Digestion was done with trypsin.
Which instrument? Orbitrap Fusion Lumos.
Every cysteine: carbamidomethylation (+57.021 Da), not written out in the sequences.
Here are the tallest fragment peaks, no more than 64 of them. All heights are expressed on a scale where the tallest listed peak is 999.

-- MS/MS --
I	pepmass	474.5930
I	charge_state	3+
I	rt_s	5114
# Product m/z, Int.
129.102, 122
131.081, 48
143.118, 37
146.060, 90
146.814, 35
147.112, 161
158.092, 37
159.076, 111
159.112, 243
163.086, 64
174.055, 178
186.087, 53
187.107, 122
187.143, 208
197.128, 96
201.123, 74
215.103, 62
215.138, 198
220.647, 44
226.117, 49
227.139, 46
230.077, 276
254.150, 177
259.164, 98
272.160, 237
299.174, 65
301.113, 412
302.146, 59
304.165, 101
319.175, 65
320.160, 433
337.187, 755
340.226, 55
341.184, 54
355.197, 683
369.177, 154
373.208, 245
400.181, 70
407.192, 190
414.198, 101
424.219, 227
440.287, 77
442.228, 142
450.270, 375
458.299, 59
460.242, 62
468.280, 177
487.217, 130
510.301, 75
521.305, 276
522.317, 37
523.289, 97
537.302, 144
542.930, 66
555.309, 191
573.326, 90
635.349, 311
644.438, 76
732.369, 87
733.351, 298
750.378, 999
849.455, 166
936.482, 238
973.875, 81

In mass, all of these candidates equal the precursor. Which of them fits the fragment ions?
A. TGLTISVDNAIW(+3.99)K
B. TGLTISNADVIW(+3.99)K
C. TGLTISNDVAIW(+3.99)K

Choice A (TGLTISVDNAIW(+3.99)K). In terms of matched b and y ions, the counts are 12 for A, 9 for B and 10 for C.

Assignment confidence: probable, 90%
Assigned peaks:
ion	m/z
y1	147.112
y2	337.187
y3	450.270
y4	521.305
y5	635.349
y6	750.378
y7	849.455
y8	936.482
b2	159.076
b3	272.160
b4	373.208
b6	573.326
y1-H2O	129.102
y2-H2O	319.175
y2-NH3	320.160
y6-H2O	732.369
y6-NH3	733.351
b3-H2O	254.150
b4-H2O	355.197
b5-H2O	468.280
b6-H2O	555.309
a2	131.081
int. NA-CO	158.092
int. SV-CO	159.112
int. NA	186.087
int. SV	187.107
int. LT-CO	187.143
int. LT-H2O	197.128
int. IS	201.123
int. VD	215.103
int. LT	215.138
int. DN	230.077
int. DNA	301.113
int. IW(+3.99)	304.165
int. VDNA	400.181
int. DNAI	414.198